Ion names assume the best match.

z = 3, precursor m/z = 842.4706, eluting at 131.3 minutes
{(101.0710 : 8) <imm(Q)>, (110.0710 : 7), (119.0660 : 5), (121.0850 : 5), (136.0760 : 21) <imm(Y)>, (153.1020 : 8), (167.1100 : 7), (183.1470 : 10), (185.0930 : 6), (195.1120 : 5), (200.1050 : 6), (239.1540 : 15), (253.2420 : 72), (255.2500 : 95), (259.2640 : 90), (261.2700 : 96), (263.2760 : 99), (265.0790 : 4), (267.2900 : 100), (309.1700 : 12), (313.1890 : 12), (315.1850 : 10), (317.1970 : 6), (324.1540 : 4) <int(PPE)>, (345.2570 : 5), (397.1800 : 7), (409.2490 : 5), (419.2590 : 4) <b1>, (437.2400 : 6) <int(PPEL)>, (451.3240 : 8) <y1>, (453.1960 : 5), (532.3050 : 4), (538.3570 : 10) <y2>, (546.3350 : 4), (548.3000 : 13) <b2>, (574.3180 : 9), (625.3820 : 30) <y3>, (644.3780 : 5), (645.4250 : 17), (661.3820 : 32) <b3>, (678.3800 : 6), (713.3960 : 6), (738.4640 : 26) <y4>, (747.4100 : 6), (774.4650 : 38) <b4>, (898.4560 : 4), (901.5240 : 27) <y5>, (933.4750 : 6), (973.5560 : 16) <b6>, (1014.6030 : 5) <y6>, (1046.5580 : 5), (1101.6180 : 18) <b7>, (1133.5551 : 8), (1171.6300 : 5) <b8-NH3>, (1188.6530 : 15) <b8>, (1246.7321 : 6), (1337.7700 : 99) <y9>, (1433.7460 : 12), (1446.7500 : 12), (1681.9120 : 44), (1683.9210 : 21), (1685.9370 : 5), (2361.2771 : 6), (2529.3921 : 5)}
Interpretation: [TMTpro]-NELLQAQSPPELYLSSK[TMTpro] (99%)
Mods: a TMTpro tag on the N-terminus and a TMTpro tag on K17 | Mass error: -5.3 ppm | Share of listed intensity explained: 30% | Cleavages seen: 13 of 16 | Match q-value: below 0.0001 | Protein match: BAG family molecular chaperone regulator 5 (Bag5, A0A9J7G020) | Stretches of unproven order: Q5-A6, P9-E11

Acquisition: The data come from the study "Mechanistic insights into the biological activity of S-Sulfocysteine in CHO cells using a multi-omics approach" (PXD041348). The sample comes from Cricetulus griseus. The proteins underwent trypsin digestion. Run on timsTOF Pro.